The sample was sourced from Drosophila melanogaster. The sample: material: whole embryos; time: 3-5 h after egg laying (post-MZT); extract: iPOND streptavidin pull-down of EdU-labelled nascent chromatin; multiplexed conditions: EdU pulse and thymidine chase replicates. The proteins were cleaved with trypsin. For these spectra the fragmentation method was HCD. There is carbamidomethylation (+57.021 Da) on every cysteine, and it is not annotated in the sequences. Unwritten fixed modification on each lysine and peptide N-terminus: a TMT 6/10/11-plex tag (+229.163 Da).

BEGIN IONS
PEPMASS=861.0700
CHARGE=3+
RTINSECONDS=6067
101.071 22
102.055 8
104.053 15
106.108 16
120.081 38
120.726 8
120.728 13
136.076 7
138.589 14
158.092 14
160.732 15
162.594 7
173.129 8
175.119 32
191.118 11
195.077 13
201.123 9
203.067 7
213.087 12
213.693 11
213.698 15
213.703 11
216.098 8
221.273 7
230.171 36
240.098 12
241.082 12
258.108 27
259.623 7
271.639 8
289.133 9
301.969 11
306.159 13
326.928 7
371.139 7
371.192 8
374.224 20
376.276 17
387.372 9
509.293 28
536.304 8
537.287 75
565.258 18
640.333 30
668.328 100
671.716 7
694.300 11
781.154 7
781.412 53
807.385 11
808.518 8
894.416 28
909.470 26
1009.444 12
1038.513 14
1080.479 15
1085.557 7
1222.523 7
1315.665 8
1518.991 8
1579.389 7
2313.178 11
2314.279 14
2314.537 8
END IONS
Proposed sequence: SGYMLQETSQFADSIEQMMR
Conf.: 99%
Molecular formula: C106[13C]4H174N27[15N]O37S3; Calculated mass: 2580.1861 Da; Bond coverage: 14 of 19; Source protein: Heat shock protein 83 (Gp93, Q9VAY2); Location: 722-741; Protein's organism: Drosophila melanogaster; Precursor neutral mass: 2580.188 Da; Stretches of unproven order: S1-G2, T8-F11, Q17-M18
Annotation:
y1 +R 175.119
y2 +M 306.159
y4 +QM 565.258
y5 +E 694.300
y6 +I 807.385
y7 +S 894.416
y8 +D 1009.444
y9 +A 1080.479
b2 +SG 374.224
b3 +Y 537.287
b4 +M 668.328
b5 +L 781.412
b6 +Q 909.470
b7 +E 1038.513
y1-NH3 158.092
y2-NH3 289.133
a3 509.293
a4 640.333
internal SI-CO 173.129
internal SI 201.123
internal DS 203.067
internal SQ 216.098
internal QE-H2O 240.098
internal QE 258.108
internal LQE 371.192
imm(Q) 101.071
imm(E) 102.055
imm(M) 104.053
imm(F) 120.081
imm(Y) 136.076
intact tag 230.171